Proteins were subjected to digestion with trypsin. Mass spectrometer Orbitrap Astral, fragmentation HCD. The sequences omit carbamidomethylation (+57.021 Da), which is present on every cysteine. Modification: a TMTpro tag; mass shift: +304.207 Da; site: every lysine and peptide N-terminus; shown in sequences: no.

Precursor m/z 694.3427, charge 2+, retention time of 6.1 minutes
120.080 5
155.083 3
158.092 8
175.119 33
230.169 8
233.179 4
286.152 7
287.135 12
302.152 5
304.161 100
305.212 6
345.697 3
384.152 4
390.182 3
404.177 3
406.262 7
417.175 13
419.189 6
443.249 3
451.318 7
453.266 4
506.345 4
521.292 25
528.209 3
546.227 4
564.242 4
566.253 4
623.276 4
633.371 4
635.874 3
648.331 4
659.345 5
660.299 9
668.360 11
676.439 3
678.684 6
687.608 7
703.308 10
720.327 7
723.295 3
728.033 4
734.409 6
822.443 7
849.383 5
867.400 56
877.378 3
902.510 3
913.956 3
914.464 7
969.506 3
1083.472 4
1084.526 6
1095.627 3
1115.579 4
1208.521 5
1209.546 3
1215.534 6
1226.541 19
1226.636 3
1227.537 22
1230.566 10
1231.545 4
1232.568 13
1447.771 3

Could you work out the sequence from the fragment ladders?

The 2+ precursor at m/z 694.3427 corresponds to a neutral mass of 1386.671 Da.

Reading the y ions from the C-terminus, with water plus a proton (19.018) as the start:
y1 175.119: +156.101 = R
y2 304.161: +129.042 = E
y3 419.189: +115.028 = D
y4 566.253: +147.064 = F
y5 623.276: +57.023 = G
y6 720.327: +97.051 = P
y7 867.400: +147.073 = F
MH+ exceeds the last y ion by 520.28, corresponding to possibly D + T, or E + S, after taking off the terminal +304.21

Starting from a proton (1.007), the b series reads from the N-terminus:
b1 406.262: +405.255 = T with the terminal +304.21
b2 521.292: +115.030 = D
b3 668.360: +147.068 = F
b5 822.443: +154.083 = possibly G + P
b6 969.506: +147.063 = F
b7 1084.526: +115.020 = D
The whole peptide (MH+ - H2O) lies 285.14 above the last b ion, matching possibly E + R, or V + W

TDFPGFDER is the matched peptide, and its calculated mass is 1386.674 Da.

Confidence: 99%
Peak assignments:
ion	m/z
y2	304.16
y7	867.40
y1	175.12
b2	521.29
internal-DFPG	417.18
y2-17	287.14
b3	668.36
y6-17	703.31
y1-17	158.09
b5	822.44
y6	720.33
b1	406.26
y2-18	286.15
cleaved tag	305.21
y3	419.19
b7	1084.53
internal-FPG	302.15
y7-18	849.38
immonium F	120.08
y5	623.28
y4	566.25
b6	969.51
internal-PG	155.08